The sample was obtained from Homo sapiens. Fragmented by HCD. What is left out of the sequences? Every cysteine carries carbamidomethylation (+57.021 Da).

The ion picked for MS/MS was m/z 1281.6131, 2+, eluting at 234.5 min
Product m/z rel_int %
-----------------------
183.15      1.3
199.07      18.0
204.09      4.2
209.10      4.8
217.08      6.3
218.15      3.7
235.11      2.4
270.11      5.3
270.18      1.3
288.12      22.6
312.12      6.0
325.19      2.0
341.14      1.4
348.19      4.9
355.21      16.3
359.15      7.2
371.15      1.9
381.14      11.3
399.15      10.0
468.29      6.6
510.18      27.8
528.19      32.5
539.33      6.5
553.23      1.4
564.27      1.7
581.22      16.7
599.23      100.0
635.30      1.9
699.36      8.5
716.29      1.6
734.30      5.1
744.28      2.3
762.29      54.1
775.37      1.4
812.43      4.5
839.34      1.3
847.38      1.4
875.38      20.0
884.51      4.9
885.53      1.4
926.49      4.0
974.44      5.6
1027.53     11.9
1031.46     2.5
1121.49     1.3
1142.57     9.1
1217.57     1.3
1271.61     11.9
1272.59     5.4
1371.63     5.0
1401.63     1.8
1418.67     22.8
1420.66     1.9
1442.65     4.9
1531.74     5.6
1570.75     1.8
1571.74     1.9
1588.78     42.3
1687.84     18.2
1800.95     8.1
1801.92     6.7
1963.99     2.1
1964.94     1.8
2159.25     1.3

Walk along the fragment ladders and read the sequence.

Precursor (2+) at m/z 1281.6131: neutral mass 2561.212 Da.

Here is the y series, read from the C-terminus and starting from water plus a proton (19.018):
y2 218.15: +199.13 = a mass that would fit A + K
y3 355.21: +137.06 = H
y4 468.29: +113.08 = L/I
y5 539.33: +71.04 = A
y6 699.36: +160.03 = C(+57.02)
y8 926.49: +227.13 = a mass that would fit A + R, or L/I + N, or Q + V
y9 1027.53: +101.04 = T
y10 1142.57: +115.04 = D
y11 1271.61: +129.04 = E
y12 1418.67: +147.06 = F
y13 1531.74: +113.07 = L/I
y14 1588.78: +57.04 = G
y15 1687.84: +99.06 = V
y17 1963.99: +276.15 = a mass that would fit L/I + Y
Difference between MH+ and the last y ion: 598.23 = a gap, not read here

Start at 1.007 (a proton) and follow the b series from the N-terminus:
b? 312.12: +311.11 = a gap, not read here
b? 399.15: +87.03 = S
b? 528.19: +129.04 = E
b? 599.23: +71.04 = A
b? 762.29: +163.06 = Y
b? 875.38: +113.09 = L/I
b? 974.44: +99.06 = V
b? 1031.46: +57.02 = G
b? 1420.66: +389.20 = a gap, not read here

That gives [311.11 Da]SEAYLVGLFEDT[227.13 Da]CALH[199.13 Da]; these steps do not settle the rest. Any L could be I.

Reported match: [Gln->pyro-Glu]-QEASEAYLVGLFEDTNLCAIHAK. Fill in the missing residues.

311.11 = [Gln->pyro-Glu]-QEA (calculated 311.112)
227.13 = NL (calculated 227.127)
199.13 = AK (calculated 199.132)
The whole peptide comes to 2561.211 Da, against 2561.212 measured.

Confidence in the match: 99%
Fragment annotation: 218.15 is y2, 355.21 is y3, 468.29 is y4, 539.33 is y5, 699.36 is y6, 926.49 is y8, 1027.53 is y9, 1142.57 is y10, 1271.61 is y11, 1418.67 is y12, 1531.74 is y13, 1588.78 is y14, 1687.84 is y15, 1963.99 is y17, 312.12 is b3, 399.15 is b4, 528.19 is b5, 599.23 is b6, 762.29 is b7, 875.38 is b8, 974.44 is b9, 1031.46 is b10, 1420.66 is b13, 1401.63 is y12-NH3, 1570.75 is y14-H2O, 1571.74 is y14-NH3, 1217.57 is y22-NH3^2, 381.14 is b4-H2O, 510.18 is b5-H2O, 581.22 is b6-H2O, 744.28 is b7-H2O, 371.15 is a4, 734.30 is a7, 847.38 is a8, 1272.59 is p-H2O^2, 199.07 is SE-H2O internal, 209.10 is HA internal, 217.08 is SE internal, 235.11 is AY internal, 270.11 is EAS-H2O internal, 270.18 is LVG internal, 288.12 is EAS internal, 348.19 is AYL internal, 359.15 is ASEA internal